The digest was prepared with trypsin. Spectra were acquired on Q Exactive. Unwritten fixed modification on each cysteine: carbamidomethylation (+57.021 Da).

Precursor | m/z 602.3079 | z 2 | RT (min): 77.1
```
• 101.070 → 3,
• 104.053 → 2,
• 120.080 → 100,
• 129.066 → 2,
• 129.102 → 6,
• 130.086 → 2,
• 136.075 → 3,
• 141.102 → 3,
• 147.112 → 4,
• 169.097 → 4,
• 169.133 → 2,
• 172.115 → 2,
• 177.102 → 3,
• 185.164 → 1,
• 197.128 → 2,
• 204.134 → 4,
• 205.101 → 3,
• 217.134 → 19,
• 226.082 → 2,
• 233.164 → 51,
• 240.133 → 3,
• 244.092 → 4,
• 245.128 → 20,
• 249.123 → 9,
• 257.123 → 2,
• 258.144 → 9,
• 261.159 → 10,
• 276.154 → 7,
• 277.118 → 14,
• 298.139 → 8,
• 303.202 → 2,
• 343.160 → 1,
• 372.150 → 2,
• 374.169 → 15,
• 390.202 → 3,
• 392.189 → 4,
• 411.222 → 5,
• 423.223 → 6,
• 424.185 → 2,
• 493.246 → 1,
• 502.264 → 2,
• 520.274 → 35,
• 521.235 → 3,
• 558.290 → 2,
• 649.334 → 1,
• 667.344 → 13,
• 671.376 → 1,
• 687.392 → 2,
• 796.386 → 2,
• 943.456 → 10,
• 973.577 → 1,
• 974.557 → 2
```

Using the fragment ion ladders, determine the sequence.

Neutral mass 1202.601 Da (precursor m/z 602.3079, 2+).

y series, C-terminal end first, starting from the mass of water plus a proton (19.018):
y1 147.112: +128.094 = K
y2 276.154: +129.042 = E
y3 423.223: +147.069 = F
y4 520.274: +97.051 = P
y5 667.344: +147.070 = F
y6 796.386: +129.042 = E
y7 943.456: +147.070 = F
MH+ exceeds the last y ion by 260.15, corresponding to maybe F + L/I; order not shown

So far the sequence reads [260.15 Da]FEFPFEK, with masses in place of the unread parts.

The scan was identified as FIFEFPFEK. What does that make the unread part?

- FI: calculated 260.152, observed 260.15
Peptide mass: 1202.601 Da (calculated).

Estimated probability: 0.99
Fragment annotation: imm. F = 120.08; y1-18 = 129.10; y1-17 = 130.09; y1 = 147.11; internal FP-28 = 217.13; a2 = 233.16; internal FP = 245.13; internal FE-28 = 249.12; y2-18 = 258.14; b2 = 261.16; y2 = 276.15; internal FE = 277.12; internal EFP = 374.17; internal IFE = 390.20; y3 = 423.22; internal FEF = 424.19; y4-18 = 502.26; y4 = 520.27; internal FEFP = 521.24; y5-18 = 649.33; y5 = 667.34; y6 = 796.39; y7 = 943.46